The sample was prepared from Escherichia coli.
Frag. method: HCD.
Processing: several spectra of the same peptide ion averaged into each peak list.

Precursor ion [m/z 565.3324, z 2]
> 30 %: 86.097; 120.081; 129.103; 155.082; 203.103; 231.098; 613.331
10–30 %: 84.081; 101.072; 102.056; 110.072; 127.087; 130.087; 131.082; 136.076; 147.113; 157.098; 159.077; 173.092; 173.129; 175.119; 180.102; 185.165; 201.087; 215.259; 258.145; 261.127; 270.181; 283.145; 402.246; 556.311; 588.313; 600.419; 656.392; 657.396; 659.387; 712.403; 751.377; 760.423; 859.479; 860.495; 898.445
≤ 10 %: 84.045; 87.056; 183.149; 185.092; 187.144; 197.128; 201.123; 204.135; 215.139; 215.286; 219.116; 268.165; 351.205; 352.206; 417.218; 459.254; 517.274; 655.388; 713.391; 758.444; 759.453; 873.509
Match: AEDTLALLRK (85%); TLRNISGRGR (5%)
The evidence is split between these peptides.
PTMs: none
Elemental formula: C49H88N14O16
Share of listed intensity explained: 25%
From protein: Recombination-associated protein RdgC (rdgC, P36767)
Position in protein: 147-156
Order not shown by the fragments: A1-E2, D3-L5, A6-R9
Fragment assignments under the best match: [(84.045, "immonium E-H2O"), (84.081, "immonium K-NH3"), (86.097, "immonium L/I"), (102.056, "immonium E"), (129.103, "y1-H2O"), (130.087, "y1-NH3"), (147.113, "y1"), (173.092, "a2"), (201.087, "b2"), (556.311, "precursor-H2O²⁺"), (600.419, "y5")]